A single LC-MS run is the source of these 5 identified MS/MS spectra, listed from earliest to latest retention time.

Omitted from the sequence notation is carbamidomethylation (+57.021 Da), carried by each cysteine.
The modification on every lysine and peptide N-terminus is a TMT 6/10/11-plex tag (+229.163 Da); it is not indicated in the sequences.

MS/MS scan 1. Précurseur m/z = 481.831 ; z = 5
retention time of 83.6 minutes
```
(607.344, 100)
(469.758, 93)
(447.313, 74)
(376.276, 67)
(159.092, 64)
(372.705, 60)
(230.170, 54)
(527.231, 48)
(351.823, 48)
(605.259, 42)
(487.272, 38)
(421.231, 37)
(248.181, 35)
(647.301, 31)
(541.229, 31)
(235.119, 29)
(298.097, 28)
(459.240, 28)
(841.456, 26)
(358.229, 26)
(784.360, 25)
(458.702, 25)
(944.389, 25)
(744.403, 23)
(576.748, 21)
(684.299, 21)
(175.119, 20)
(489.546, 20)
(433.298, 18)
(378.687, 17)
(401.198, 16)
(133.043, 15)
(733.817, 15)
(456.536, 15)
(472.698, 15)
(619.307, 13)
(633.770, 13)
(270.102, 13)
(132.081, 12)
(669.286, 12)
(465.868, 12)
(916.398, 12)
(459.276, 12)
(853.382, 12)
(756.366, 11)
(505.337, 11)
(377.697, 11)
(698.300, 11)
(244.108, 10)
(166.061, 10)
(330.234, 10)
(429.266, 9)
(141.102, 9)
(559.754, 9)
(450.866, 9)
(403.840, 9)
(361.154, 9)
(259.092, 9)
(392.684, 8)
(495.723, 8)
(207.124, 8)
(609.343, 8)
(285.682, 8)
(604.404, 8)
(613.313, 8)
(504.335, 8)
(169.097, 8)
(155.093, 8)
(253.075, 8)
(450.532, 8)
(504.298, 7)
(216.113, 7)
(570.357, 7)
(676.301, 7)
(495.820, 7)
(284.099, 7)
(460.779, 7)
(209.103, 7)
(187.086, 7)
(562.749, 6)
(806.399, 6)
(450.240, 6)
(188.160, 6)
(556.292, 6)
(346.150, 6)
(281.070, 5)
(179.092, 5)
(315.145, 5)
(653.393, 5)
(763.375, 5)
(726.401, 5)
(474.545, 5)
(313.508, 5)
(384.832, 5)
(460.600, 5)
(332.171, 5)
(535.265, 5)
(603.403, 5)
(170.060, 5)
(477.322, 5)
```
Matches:
- QECHCHAGWAPPHCAK isolated at M+1 (confidence 0.99)
Mods: only the fixed ones
Calculated mass: 2403.1189 Da
Bonds covered: 15 of 15
Precursor neutral mass: 2404.119 Da (M+1 peak)
Peak labels:
607.344: y3
469.758: y6^2+
447.313: y2
376.276: y1
159.092: immonium W
372.705: y4^2+
230.170: intact tag
605.259: b8^2+
487.272: b2
421.231: y5^2+
647.301: b3
541.229: b6^2+
235.119: int(PH)
298.097: int(CH)
841.456: y5
358.229: b1
784.360: b4
944.389: b5
744.403: y4
576.748: b7^2+
489.546: b10^3+
133.043: immonium C(cam)
733.817: b10^2+
472.698: b5^2+
619.307: a3
270.102: int(CH-CO)
465.868: b9^3+
916.398: a5
459.276: a2
756.366: a4
698.300: b9^2+
244.108: int(GW)
330.234: a1
141.102: int(AP-CO)
403.840: b8^3+
361.154: b6^3+
392.684: b4^2+
207.124: int(PH-CO)
169.097: int(AP)
216.113: int(GW-CO)
209.103: int(HA)
315.145: int(AGW)
313.508: y6^3+
384.832: b7^3+
332.171: int(PPH)

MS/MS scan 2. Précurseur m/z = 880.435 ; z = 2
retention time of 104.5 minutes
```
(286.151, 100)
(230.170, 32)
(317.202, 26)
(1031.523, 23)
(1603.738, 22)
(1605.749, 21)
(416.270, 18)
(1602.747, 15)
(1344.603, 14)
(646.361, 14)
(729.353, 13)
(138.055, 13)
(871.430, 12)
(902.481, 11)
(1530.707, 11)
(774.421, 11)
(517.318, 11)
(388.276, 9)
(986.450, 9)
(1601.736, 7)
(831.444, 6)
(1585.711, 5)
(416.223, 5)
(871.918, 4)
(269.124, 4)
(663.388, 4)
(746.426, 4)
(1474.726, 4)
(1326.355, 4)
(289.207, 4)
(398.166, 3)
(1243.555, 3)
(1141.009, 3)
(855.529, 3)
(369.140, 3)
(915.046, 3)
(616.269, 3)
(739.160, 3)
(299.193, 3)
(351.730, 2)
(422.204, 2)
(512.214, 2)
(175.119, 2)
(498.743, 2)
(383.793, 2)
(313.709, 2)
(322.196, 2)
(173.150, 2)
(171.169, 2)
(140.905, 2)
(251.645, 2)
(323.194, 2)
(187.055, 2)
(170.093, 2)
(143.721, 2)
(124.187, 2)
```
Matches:
- SVTEQGAELSNEE[Dehydrated]R (confidence 0.90)
Mods: dehydration on E13
Calculated mass: 1758.8587 Da
Bonds covered: 11 of 13
Precursor neutral mass: 1758.855 Da
Peak labels:
286.151: y2
230.170: intact tag
317.202: b1
1031.523: b8
416.270: b2
1344.603: y12
646.361: b4
729.353: y6
871.430: prec-H2O^2+
902.481: b7
774.421: b5
517.318: b3
388.276: a2
986.450: y9
831.444: b6
871.918: prec-NH3^2+
269.124: y2-NH3
746.426: a5
1474.726: b12
289.207: a1
398.166: y3-NH3
1243.555: y11
616.269: y5
512.214: y4-NH3
175.119: y1

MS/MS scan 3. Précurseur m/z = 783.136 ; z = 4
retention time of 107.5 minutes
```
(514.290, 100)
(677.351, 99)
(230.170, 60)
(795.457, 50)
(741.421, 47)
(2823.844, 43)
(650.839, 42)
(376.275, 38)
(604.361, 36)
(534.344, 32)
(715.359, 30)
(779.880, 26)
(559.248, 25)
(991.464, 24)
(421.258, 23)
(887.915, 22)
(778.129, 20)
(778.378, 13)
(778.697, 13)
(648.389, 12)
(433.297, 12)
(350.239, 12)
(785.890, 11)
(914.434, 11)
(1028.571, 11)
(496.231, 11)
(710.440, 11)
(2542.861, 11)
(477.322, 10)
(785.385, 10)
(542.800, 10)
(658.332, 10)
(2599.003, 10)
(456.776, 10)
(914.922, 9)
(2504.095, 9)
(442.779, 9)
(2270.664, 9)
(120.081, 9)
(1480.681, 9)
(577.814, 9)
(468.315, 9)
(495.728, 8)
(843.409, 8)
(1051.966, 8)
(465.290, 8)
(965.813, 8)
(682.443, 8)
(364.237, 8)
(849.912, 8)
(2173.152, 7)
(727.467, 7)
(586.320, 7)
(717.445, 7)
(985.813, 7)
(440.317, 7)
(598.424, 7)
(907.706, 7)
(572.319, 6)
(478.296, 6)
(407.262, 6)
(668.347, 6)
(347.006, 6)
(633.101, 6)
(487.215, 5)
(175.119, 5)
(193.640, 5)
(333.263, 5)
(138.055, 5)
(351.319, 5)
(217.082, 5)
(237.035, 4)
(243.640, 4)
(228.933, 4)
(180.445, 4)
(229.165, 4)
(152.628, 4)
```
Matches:
- RVIENADGSEEETDTRDADFNGTK isolated at M+2 (confidence 0.99)
Mods: only the fixed ones
Calculated mass: 3126.5107 Da
Bonds covered: 17 of 23
Precursor neutral mass: 3128.515 Da (M+2 peak)
Peak labels:
514.290: b7^2+
677.351: y10^2+
230.170: intact tag
795.457: y5
650.839: b10^2+
376.275: y1
534.344: y3
715.359: b11^2+
779.880: b12^2+
421.258: b5^2+
887.915: b14^2+
778.129: prec-H2O^4+
778.378: prec-NH3^4+
648.389: y4
785.890: y12^2+ 13C
914.434: y14^2+
710.440: b4-NH3
477.322: y2
785.385: y12^2+
542.800: b8^2+
456.776: b6^2+
120.081: immonium F
468.315: b2-NH3
364.237: b4^2+
849.912: y13^2+
727.467: b4
586.320: b9^2+
598.424: b3
668.347: y10-H2O^2+
193.640: b1^2+
217.082: int(SE)

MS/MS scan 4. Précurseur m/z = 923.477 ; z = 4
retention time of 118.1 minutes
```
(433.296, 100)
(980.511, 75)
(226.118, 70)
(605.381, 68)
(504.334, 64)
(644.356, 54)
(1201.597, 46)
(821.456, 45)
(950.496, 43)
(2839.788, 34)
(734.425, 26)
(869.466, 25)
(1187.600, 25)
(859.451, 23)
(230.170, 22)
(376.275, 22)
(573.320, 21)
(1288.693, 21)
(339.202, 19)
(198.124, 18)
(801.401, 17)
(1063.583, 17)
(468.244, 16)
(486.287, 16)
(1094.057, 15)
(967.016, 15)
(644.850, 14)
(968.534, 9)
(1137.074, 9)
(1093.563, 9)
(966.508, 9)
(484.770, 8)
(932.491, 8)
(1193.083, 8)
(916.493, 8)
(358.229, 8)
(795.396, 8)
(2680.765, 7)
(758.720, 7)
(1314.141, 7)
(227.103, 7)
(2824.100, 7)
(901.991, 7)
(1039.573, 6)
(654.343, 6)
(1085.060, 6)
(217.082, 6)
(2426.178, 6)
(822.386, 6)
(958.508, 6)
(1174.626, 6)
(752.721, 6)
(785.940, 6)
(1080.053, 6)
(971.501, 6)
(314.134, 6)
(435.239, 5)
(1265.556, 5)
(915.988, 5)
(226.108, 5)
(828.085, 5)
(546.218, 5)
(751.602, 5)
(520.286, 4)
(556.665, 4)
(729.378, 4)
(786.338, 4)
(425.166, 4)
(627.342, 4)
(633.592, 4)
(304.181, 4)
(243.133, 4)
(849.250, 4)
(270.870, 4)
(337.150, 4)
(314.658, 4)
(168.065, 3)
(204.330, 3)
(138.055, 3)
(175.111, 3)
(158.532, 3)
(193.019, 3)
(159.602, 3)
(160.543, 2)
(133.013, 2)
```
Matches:
- QQSAPQVAVNGHRDLEPESEPQLESETAGK isolated at M+1 (confidence 0.99)
Mods: only the fixed ones
Calculated mass: 3688.8698 Da
Bonds covered: 21 of 29
Precursor neutral mass: 3689.879 Da (M+1 peak)
Peak labels:
433.296: y2
980.511: b16^2+
226.118: int(PQ)
605.381: y4
504.334: y3
644.356: b4
1201.597: b20^2+
821.456: y6
950.496: y7
734.425: y5
869.466: b6
859.451: b14^2+
230.170: intact tag
376.275: y1
573.320: b3
1288.693: y10
339.202: int(PQL)
198.124: int(PQ-CO)
801.401: b20^3+
1063.583: y8
468.244: int(EPQL)
486.287: b2
1094.057: b18^2+ 13C
644.850: y10^2+
968.534: b7
1137.074: b19^2+
1093.563: b18^2+
932.491: y7-H2O
1193.083: b20-NH3^2+
916.493: b15^2+ 13C
358.229: b1
1314.141: b22^2+
227.103: int(EP)
1039.573: b8
217.082: int(ES)
971.501: b16-H2O^2+
314.134: int(PES)
915.988: b15^2+
729.378: b18^3+
243.133: int(LE)

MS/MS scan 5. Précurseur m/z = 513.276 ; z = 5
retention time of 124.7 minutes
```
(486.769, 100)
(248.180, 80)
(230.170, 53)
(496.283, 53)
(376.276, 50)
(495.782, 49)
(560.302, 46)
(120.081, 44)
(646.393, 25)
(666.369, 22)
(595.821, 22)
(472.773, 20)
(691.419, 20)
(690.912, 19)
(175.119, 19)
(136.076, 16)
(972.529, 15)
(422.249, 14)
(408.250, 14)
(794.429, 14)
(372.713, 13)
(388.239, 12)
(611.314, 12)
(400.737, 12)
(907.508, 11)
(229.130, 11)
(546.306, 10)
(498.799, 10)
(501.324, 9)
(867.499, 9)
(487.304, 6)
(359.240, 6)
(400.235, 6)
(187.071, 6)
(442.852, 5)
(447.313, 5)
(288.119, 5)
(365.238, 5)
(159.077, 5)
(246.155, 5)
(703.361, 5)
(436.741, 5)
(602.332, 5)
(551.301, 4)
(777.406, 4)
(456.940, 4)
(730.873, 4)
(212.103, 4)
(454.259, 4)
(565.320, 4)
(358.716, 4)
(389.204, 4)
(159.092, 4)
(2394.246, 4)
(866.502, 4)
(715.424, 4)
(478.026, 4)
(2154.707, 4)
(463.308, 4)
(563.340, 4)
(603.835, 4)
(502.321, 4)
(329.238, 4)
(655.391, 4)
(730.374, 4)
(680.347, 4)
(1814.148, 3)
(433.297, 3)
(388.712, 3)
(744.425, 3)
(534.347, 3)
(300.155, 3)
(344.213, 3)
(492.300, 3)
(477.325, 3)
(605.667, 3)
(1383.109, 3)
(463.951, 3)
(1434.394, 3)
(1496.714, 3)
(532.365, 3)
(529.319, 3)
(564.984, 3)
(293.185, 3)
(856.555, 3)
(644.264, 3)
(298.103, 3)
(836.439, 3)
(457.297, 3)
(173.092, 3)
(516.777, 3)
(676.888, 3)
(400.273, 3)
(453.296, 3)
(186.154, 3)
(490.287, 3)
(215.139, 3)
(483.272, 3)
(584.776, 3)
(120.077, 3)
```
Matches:
- RETQVEFATGEILQM[Oxidation]SHIAR isolated at M+1 (confidence 0.90)
Mods: oxidation on M15
Calculated mass: 2560.3271 Da
Bonds covered: 8 of 19
Precursor neutral mass: 2561.344 Da (M+1 peak)
Peak labels:
486.769: b6^2+
230.170: intact tag
560.302: b7^2+
120.081: immonium F
666.369: y6-CH4SO
595.821: b8^2+
175.119: y1
972.529: b6
422.249: b5^2+
794.429: y7-CH4SO
372.713: b4^2+
907.508: y8-CH4SO
229.130: y2-NH3
359.240: y3
288.119: int(TGE)
246.155: y2
551.301: b7-H2O^2+
565.320: y5-H2O
744.425: b4
300.155: int(GEI)

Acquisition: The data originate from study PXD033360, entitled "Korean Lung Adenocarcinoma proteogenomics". The sample was prepared from Homo sapiens. Sample conditions: material: lung tissue; clinical group: never-smoker lung adenocarcinoma without EGFR or ALK alteration; extract: tryptic peptides, high-pH reversed-phase fraction, global proteome; fraction: 10. Protease: trypsin. Data were collected with HCD fragmentation on Q Exactive.